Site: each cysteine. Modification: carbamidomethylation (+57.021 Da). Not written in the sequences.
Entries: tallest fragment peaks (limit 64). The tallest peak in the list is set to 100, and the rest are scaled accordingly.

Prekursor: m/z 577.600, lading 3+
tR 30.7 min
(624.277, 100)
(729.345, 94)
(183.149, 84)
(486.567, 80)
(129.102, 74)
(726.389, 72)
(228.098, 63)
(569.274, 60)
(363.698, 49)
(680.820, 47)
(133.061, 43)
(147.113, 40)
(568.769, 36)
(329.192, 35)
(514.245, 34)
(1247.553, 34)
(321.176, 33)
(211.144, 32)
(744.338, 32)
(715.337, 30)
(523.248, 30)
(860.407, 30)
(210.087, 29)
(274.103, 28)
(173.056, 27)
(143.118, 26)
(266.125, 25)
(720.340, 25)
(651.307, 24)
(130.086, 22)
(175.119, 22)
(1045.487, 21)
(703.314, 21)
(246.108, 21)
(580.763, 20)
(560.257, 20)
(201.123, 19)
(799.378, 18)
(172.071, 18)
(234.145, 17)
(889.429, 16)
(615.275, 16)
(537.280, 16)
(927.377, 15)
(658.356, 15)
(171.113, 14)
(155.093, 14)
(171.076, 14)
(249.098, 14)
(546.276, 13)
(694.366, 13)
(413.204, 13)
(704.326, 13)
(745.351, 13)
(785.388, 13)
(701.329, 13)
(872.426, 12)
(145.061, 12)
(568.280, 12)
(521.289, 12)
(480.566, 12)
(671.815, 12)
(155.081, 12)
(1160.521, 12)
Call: DGTPLSDGQSN(deam)HTVSSK
Posterior probability: 0.95
Modified residues: deamidation on N11; Formula: C69H111N21O31; Bonds covered: 12 of 16; From protein: Inactive tyrosine-protein kinase 7 (PTK7, Q13308); Protein positions: 165-181; Neutral mass: 1729.778 Da
Identified fragments:
147.113  y1 +K
234.145  y2 +S
321.176  y3 +S
521.289  y5 +TV
658.356  y6 +H
860.407  y8 +SN(deam)
1045.487  y10 +GQ
523.248  y10^2
1160.521  y11 +D
580.763  y11^2
1247.553  y12 +S
624.277  y12^2
680.820  y13^2 +L
729.345  y14^2 +P
486.567  y14^3
173.056  b2 +DG
274.103  b3 +T
129.102  y1-18
130.086  y1-17
514.245  y10-18^2
615.275  y12-18^2
671.815  y13-18^2
720.340  y14-18^2
799.378  y16-18^2
145.061  a2
246.108  a3
413.204  int PLSD

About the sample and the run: The material is from Homo sapiens. The sample: material: lung tissue; clinical group: lung adenocarcinoma tumor; method: nanoLC-MS/MS, Q Exactive Plus, data-dependent, label-free. The protease here was trypsin. Fragmentation mode: HCD.